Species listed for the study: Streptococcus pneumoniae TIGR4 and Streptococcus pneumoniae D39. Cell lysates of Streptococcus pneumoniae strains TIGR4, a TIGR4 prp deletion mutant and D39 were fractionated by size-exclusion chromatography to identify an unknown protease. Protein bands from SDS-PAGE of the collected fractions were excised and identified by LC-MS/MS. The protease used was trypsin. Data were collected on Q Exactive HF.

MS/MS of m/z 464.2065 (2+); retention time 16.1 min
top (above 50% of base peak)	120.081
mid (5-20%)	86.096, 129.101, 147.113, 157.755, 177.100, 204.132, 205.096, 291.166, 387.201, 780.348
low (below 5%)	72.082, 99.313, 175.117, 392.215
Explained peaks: y1 at 147.113 | y2 at 204.132 | y3 at 291.166 | y4 at 392.215 | y8 at 780.348 | b2 at 205.096 | y1-H2O at 129.101 | a2 at 177.100 | imm. F at 120.081
Assignment: FGDDTTSGK
Confidence: 0.99
Share of listed intensity explained: 78%
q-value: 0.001
Species: Streptococcus pneumoniae
Measured neutral mass: 926.398 Da